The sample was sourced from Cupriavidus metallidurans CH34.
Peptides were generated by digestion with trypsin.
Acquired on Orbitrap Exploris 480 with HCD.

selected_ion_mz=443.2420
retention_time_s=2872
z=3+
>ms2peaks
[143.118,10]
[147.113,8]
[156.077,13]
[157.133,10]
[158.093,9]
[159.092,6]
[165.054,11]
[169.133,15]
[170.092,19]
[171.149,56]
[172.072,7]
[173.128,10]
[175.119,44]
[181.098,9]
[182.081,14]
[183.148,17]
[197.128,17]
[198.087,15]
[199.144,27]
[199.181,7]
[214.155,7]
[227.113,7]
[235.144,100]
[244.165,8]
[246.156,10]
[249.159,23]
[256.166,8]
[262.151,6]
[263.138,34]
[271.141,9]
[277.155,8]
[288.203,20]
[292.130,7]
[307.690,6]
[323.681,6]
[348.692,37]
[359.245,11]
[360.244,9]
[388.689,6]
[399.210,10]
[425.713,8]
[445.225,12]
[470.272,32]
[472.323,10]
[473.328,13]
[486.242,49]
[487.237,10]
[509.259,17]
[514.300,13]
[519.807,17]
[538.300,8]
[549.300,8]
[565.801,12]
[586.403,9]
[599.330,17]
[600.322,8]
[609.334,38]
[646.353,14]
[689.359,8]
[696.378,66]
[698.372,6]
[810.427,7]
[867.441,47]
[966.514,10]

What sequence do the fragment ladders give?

Converting the precursor at m/z 443.2420 (3+) to neutral mass gives 1326.704 Da.

y ladder (C-terminus first), start = water + proton (19.018):
y1 175.119: +156.101 = R
y2 262.151: +87.032 = S
y3 399.210: +137.059 = H
y4 486.242: +87.032 = S
y5 599.330: +113.088 = L/I
y6 696.378: +97.048 = P
y7 810.427: +114.049 = N
y8 867.441: +57.014 = G
y9 966.514: +99.073 = V
Remaining mass between the last y ion and MH+: 361.20 = an unresolved gap

Putting the steps together: <gap 361.20>VGNPLSHSR. This is not a full sequence. I and L are not distinguished.

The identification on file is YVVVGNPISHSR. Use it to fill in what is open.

361.20 = YVV (calculated 361.200)
Calculated mass 1326.704 Da; observed 1326.704 Da.

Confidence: 99%
Peak identities:
* 158.093 = y1-NH3
* 171.149 = VV-CO internal
* 172.072 = GN internal
* 175.119 = y1
* 199.144 = VV internal
* 235.144 = a2
* 256.166 = VVG internal
* 262.151 = y2
* 263.138 = b2
* 271.141 = VGN internal
* 348.692 = y6++
* 399.210 = y3
* 425.713 = y8-NH3++
* 486.242 = y4
* 599.330 = y5
* 696.378 = y6
* 810.427 = y7
* 867.441 = y8
* 966.514 = y9